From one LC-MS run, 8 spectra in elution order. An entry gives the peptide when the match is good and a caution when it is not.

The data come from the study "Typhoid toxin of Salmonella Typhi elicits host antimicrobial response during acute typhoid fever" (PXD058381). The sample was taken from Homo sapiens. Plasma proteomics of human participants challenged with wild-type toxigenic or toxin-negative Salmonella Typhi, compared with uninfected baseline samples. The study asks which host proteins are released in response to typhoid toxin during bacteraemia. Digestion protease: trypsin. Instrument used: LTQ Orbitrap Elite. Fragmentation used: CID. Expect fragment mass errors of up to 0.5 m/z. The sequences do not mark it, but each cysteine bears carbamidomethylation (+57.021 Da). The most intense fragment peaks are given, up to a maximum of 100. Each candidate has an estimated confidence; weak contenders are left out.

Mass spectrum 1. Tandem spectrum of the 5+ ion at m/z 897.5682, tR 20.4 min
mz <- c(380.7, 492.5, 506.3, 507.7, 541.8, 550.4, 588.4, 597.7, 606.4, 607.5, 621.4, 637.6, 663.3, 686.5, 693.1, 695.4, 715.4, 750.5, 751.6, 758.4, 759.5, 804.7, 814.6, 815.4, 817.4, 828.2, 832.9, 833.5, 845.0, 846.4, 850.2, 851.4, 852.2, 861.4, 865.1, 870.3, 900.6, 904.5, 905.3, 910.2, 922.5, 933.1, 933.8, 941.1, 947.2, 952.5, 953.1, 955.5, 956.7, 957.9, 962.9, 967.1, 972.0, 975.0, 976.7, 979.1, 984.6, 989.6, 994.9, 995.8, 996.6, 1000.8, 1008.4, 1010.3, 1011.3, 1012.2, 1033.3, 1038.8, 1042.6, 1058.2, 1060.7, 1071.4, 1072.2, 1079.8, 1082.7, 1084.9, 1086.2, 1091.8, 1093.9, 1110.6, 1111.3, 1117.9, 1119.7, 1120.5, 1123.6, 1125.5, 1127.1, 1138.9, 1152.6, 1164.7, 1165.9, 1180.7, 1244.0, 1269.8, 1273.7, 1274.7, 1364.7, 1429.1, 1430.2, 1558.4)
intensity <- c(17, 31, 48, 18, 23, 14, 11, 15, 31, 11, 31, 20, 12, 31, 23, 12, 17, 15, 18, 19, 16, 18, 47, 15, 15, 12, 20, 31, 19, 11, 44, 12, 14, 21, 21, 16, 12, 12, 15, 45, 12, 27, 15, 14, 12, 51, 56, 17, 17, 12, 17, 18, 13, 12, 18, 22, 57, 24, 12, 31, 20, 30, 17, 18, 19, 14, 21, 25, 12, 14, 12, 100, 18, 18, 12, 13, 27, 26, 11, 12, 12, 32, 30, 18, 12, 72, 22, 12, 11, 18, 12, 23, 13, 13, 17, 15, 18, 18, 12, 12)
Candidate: RCECGPGGHVTCQEGAACGPHEECRLEDGVQACHATGCGR with an M+1 precursor - toss-up, 60% or RCECGPGGHVTCQEGAACGPHEECRLEDGVQ(+0.98)ACHATGCGR - long shot, 20%
What each peak is for the leading candidate: 1125.5 -> y30+++, 506.3 -> b9++, 910.2 -> y24+++, 1117.9 -> y10, 995.8 -> y27+++, 606.4 -> b4 or b11++, 686.5 -> b12++, 621.4 -> y6, 989.6 -> y9, 758.4 -> y7, 1273.7 -> y12, 817.4 -> b7, 1274.7 -> y12 M+1, 550.4 -> y5, 1110.6 -> b10, 663.3 -> b5, 588.4 -> b4-H2O

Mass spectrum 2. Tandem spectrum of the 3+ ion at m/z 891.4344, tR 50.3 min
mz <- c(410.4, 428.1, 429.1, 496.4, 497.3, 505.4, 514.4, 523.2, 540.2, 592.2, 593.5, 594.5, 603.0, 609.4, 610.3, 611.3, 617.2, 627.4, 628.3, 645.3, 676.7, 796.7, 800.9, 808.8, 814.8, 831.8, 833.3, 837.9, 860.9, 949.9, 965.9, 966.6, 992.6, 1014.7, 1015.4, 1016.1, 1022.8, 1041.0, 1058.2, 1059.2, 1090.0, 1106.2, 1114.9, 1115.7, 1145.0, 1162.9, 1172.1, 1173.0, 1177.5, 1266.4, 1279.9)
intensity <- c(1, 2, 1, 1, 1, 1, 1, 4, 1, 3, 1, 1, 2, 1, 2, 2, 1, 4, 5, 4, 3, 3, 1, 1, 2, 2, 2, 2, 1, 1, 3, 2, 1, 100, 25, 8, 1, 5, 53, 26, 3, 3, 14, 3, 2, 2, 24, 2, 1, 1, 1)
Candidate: GSSVNLSPPLEQCVPDRGQQYQGR - very likely, 90%
Modified residues: only the fixed ones
Theoretical neutral mass: 2671.2773 Da
Precursor mass error: +1.5 ppm
Intensity explained: 64%
What each peak is: 1014.7 -> y17++, 1058.2 -> y18++, 1172.1 -> y20++, 1114.9 -> y19++, 628.3 -> b7-NH3, 645.3 -> b7, 627.4 -> b7-H2O, 523.2 -> y4, 965.9 -> y16++, 796.7 -> y13++, 603.0 -> y10++, 428.1 -> b5-NH3

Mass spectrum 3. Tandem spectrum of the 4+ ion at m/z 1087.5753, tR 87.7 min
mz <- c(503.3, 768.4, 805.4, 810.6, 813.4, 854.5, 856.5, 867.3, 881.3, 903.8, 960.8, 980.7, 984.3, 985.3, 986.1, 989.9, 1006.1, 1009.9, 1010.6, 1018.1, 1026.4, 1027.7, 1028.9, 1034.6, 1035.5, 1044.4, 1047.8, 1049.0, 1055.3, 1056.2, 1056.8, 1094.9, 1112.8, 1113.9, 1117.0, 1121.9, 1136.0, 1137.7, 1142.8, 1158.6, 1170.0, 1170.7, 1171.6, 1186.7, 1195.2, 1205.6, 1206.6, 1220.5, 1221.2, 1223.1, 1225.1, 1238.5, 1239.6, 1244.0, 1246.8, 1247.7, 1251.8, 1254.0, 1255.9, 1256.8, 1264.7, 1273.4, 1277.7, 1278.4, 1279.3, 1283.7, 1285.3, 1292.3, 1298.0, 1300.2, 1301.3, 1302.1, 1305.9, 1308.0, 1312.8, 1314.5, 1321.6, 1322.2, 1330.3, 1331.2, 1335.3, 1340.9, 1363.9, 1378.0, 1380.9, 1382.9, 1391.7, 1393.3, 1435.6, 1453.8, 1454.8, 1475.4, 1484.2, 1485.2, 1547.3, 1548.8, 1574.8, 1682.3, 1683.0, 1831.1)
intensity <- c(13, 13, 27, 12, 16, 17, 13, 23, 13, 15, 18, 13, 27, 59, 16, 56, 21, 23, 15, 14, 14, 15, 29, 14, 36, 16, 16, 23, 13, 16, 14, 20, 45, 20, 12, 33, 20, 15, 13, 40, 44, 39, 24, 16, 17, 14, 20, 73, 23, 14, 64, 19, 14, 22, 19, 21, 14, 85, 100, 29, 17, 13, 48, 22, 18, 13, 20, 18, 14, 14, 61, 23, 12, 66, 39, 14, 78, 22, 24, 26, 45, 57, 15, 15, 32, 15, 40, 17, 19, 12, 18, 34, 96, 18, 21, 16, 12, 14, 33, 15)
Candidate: NNVVSVNKEPVAEPDIMATN(+0.98)GVVHVITNVLQPPANRPQER - likely, 75% or NNVVSVNKEPVAEPDIMATNGVVHVITNVLQPPANRPQER with an M+1 precursor - long shot, 10%
What each peak is for the leading candidate: 1484.2 -> y27++, 1321.6 -> y24++, 1220.5 -> y22++, 1308.0 -> y36+++ or b25++, 985.3 -> y17++, 1340.9 -> y37+++, 989.9 -> y27+++, 1112.8 -> y20++, 1170.0 -> y21++, 1391.7 -> b39+++, 1380.9 -> b13, 1435.6 -> y26++, 1548.8 -> y28++, 1251.8 -> b12, 1034.6 -> y18++, 1056.8 -> y29+++, 810.6 -> y14++, 1574.8 -> b15-H2O

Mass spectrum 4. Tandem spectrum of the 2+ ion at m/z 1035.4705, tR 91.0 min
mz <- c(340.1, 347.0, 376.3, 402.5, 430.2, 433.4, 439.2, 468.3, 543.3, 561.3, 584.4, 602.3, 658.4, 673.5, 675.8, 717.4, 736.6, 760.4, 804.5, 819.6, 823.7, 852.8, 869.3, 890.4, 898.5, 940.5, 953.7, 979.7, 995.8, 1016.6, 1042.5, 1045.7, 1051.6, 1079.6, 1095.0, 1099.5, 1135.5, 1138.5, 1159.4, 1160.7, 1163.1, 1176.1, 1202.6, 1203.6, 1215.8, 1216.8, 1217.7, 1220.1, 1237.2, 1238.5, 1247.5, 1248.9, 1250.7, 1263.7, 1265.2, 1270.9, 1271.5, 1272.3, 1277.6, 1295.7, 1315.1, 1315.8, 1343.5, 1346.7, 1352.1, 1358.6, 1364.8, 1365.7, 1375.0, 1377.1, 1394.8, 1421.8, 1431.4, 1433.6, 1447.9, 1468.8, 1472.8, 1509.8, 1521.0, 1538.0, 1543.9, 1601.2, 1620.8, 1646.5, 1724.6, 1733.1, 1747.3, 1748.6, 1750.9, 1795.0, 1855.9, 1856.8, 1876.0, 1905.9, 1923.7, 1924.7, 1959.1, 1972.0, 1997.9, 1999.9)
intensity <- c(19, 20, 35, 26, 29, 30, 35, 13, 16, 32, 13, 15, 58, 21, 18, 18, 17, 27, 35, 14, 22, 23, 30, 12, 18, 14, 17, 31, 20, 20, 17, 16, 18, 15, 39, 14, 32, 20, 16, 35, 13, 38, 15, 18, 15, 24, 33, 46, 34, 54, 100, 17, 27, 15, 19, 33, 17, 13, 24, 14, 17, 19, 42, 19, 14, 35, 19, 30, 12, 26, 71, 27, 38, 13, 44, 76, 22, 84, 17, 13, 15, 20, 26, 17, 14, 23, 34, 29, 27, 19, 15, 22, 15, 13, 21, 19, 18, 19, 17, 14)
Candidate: (+27.99)-YKLQDFSDQLSDYYEK - very likely, 90%
Modified residues: formylation on the N-terminus
Theoretical neutral mass: 2068.9266 Da
Precursor mass error: -0.1 ppm
Intensity explained: 31%
What each peak is: 1247.5 -> y10, 1509.8 -> y12, 1468.8 -> b12, 1394.8 -> y11, 658.4 -> b5-H2O, 804.5 -> y6, 1160.7 -> y9, 439.2 -> y3, 561.3 -> b4, 433.4 -> b3, 1750.9 -> y14, 1620.8 -> y13-NH3, 823.7 -> b6, 1795.0 -> b14, 717.4 -> y5, 1248.9 -> b10-H2O, 543.3 -> b4-H2O, 1045.7 -> y8, 602.3 -> y4, 819.6 -> y13++, 1905.9 -> b15-H2O, 584.4 -> y4-H2O

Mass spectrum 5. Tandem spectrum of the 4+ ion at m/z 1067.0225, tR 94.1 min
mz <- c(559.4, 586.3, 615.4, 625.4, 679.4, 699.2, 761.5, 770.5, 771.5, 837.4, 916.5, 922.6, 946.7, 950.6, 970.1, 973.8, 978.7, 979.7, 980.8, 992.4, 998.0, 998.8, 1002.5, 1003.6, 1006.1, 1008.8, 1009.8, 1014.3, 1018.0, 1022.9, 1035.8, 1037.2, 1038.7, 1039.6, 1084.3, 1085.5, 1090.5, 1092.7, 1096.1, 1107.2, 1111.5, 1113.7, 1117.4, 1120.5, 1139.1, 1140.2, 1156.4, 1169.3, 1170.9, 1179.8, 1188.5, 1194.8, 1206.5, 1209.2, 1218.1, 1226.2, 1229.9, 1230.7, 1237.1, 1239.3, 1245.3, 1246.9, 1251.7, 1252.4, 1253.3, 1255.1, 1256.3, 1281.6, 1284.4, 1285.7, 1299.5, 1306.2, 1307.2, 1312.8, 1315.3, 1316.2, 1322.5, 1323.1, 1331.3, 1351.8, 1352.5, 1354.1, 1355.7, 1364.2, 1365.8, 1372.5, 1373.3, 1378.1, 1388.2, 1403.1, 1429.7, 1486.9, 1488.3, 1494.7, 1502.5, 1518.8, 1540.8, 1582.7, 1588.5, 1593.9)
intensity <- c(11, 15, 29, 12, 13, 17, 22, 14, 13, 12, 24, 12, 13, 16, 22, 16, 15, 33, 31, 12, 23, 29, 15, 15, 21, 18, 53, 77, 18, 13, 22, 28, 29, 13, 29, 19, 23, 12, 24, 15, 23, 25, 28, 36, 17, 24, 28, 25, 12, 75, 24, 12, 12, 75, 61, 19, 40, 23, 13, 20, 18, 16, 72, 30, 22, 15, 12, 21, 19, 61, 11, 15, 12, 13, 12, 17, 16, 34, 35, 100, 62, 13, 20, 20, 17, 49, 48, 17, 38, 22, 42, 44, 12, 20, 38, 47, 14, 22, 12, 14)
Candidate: VLSNVESGFSLKPCALSEIGCHM(+15.99)NIFQHLAFSDVDVAR with an M+1 precursor - very likely, 95%
Modified residues: oxidation on M23
Theoretical neutral mass: 4263.0551 Da
Intensity explained: 14%
What each peak is: 1351.8 -> y36+++, 1251.7 -> y33+++, 1229.9 -> y11, 1502.5 -> y26++, 979.7 -> y9, 1117.4 -> y19++, 761.5 -> y7, 1092.7 -> y10, 559.4 -> y5

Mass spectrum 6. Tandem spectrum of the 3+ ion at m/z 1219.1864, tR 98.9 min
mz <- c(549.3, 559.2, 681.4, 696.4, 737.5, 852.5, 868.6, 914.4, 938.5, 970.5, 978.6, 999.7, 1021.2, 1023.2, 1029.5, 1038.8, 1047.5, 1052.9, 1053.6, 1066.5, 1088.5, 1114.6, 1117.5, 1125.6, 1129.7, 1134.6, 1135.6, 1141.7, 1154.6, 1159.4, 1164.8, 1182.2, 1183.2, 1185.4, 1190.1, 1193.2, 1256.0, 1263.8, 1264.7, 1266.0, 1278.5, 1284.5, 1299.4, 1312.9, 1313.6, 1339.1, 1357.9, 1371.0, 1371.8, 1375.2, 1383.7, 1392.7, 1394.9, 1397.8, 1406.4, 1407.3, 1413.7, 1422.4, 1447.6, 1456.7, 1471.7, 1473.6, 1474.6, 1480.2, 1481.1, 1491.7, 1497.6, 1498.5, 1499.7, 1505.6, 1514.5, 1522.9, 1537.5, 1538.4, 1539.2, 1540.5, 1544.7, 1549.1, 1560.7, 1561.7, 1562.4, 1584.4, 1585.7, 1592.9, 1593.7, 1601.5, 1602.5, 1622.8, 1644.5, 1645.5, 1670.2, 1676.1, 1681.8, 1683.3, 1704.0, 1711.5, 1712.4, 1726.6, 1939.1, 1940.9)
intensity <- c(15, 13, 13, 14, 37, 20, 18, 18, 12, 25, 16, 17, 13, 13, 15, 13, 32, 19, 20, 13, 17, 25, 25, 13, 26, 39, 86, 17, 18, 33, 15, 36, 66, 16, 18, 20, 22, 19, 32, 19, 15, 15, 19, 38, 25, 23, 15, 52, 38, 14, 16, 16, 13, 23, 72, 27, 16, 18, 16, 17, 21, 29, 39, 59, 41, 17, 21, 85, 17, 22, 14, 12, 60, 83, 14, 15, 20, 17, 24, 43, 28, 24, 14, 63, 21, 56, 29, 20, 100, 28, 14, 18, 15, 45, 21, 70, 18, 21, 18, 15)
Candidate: TMGYQDFADVVCYTQKADSPM(+15.99)DDFFQCVN(+0.98)GK with an M+1 precursor - toss-up, 60% or TMGYQDFADVVCYTQ(+0.98)KADSPM(+15.99)DDFFQCVNGK with an M+1 precursor - long shot, 15% or TMGYQDFADVVCYTQKADSPM(+15.99)DDFFQCVNGK with an M+2 precursor - long shot, 10%
Deamidation and a 13C precursor both add about 1 Da.
What each peak is for the leading candidate: 1406.4 -> y24++, 1711.5 -> y29++, 1537.5 -> y26++, 1480.2 -> y25++, 1601.5 -> y27++, 1371.0 -> y23++, 1683.3 -> y28++, 1561.7 -> y13, 1474.6 -> y12, 1134.6 -> y19++, 1047.5 -> b18++, 1313.6 -> y22++, 1726.6 -> b29++, 1544.7 -> y13-NH3, 1052.9 -> y18++, 914.4 -> b8, 1141.7 -> y29+++, 1185.4 -> y30+++, 1392.7 -> b24-H2O++, 1029.5 -> b9, 696.4 -> b6, 938.5 -> y16++

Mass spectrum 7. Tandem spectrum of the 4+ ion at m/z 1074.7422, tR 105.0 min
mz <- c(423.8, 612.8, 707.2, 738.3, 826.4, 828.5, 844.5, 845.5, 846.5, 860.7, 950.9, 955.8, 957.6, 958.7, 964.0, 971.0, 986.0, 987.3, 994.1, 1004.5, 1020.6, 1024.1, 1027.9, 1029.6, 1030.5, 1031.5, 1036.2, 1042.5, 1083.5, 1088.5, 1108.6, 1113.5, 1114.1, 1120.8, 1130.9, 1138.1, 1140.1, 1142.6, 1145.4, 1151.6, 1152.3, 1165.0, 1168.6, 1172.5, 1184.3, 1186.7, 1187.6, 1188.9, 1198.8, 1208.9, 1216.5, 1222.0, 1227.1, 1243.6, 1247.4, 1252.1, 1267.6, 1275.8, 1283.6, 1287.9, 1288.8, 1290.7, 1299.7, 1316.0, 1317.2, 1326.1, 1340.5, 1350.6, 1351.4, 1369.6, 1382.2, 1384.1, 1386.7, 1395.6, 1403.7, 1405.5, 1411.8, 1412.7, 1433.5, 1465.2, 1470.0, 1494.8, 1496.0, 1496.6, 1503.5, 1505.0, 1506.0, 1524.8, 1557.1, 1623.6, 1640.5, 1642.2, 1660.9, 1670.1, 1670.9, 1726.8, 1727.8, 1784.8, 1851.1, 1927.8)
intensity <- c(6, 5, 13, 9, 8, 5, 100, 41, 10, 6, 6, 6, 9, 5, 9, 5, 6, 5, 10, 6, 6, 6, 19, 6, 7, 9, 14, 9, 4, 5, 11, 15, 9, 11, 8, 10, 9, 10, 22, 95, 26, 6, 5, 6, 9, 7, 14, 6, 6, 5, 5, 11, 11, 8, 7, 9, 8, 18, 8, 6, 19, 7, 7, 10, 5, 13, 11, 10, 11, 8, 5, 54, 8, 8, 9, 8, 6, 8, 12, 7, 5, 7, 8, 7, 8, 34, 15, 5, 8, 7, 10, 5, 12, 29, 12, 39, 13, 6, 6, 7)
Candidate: AVYTCN(+0.98)EGYQLLGEINYRECDTDGWTNDIPICEVVK - toss-up, 45% or AVYTCNEGYQ(+0.98)LLGEINYRECDTDGWTNDIPICEVVK - long shot, 10% or AVYTCNEGYQLLGEINYR(+0.98)ECDTDGWTNDIPICEVVK - long shot, 10% or AVYTCNEGYQLLGEINYRECDTDGWTN(+0.98)DIPICEVVK - long shot, 5%
These differ only in where the modification sits.
What each peak is for the leading candidate: 844.5 -> y7, 845.5 -> y7 M+1, 1726.8 -> b29++, 1505.0 -> b25++, 1670.1 -> b28++, 1275.8 -> b21++, 1187.6 -> b10, 1326.1 -> b22++, 1138.1 -> b19++, 1042.5 -> b9-NH3, 957.6 -> y8, 1395.6 -> b12-H2O, 826.4 -> y7-H2O, 1186.7 -> y10, 958.7 -> y8 M+1, 1168.6 -> y10-H2O

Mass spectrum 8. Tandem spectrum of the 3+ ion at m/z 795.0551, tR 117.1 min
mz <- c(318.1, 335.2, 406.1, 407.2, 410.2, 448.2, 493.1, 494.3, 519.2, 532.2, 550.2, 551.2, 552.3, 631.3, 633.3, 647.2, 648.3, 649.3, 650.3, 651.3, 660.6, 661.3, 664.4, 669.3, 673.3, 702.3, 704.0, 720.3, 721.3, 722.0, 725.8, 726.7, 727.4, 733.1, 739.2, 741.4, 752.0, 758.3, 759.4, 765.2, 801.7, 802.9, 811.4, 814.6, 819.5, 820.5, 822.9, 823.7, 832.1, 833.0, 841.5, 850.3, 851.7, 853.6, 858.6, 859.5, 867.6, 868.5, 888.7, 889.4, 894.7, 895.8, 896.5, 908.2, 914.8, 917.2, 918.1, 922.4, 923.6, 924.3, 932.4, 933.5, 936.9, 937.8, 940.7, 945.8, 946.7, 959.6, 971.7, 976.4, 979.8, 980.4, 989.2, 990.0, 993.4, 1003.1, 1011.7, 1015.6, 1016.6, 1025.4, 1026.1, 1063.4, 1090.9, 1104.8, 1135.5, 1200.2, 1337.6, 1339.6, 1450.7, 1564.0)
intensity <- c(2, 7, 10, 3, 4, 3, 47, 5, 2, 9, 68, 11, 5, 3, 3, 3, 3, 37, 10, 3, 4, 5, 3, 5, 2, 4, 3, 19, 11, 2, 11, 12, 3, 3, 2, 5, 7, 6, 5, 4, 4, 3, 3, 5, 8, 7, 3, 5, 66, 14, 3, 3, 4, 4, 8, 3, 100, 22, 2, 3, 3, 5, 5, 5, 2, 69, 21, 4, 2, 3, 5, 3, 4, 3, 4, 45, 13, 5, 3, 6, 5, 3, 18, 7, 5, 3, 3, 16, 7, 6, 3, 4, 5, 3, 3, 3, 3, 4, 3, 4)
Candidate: ANFDAQQFAGTWLLVAVGSACR with an M+1 precursor - very likely, 85%
Modified residues: only the fixed ones
Theoretical neutral mass: 2381.1586 Da
Intensity explained: 64%
What each peak is: 867.6 -> b16++, 917.2 -> b17++, 550.2 -> y5, 832.1 -> b15++, 493.1 -> y4, 945.8 -> b18++, 649.3 -> y6, 720.3 -> y7, 989.2 -> b19++, 1015.6 -> b20-H2O++, 551.2 -> y5 M+1, 725.8 -> b13++, 721.3 -> y7 M+1, 650.3 -> y6 M+1, 406.1 -> y3, 532.2 -> y5-H2O, 858.6 -> b16-H2O++, 819.5 -> y8, 335.2 -> y2, 976.4 -> b9-NH3, 993.4 -> b9, 922.4 -> b8, 1450.7 -> b13, 448.2 -> b4, 647.2 -> b6, 407.2 -> y3 M+1, 1337.6 -> b12, 923.6 -> b8 M+1, 519.2 -> b5